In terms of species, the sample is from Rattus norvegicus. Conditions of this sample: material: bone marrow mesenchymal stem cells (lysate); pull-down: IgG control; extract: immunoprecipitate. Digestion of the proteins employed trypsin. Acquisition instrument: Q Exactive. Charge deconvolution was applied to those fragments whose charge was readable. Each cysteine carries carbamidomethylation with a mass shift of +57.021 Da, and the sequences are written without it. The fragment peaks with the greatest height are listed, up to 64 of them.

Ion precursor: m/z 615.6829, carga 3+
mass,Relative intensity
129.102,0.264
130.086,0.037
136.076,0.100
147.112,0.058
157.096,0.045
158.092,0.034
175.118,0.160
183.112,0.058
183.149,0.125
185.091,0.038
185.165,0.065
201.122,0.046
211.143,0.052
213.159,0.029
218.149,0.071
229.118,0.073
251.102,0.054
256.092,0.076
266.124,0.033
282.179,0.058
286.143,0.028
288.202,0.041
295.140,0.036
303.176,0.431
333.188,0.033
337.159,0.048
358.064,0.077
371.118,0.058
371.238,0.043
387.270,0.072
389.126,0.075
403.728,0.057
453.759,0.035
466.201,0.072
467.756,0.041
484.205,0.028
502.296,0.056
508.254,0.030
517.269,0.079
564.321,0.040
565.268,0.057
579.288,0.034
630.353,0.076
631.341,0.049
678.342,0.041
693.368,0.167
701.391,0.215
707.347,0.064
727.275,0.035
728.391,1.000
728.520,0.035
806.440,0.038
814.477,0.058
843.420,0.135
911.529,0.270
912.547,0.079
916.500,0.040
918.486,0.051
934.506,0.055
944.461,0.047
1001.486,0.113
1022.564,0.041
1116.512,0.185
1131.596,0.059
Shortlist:
- KVAAGHELQPLAIVDQR - 0.99
Calculated mass: 1844.0268 Da
Error: +0.0 ppm
Share of listed intensity explained: 34%
Bonds covered: 10 of 16
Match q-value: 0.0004
Matched peaks:
303.176: y2
911.529: y8
701.391: y6
693.368: b7
175.118: y1
517.269: y4
630.353: y5
282.179: b3-NH3
814.477: y7
403.728: b8++
934.506: b9
211.143: b2-NH3
337.159: AAGH internal
467.756: b9++
1022.564: y9-NH3
916.500: b9-H2O
564.321: b6
806.440: b8
158.092: y1-NH3
266.124: AGH internal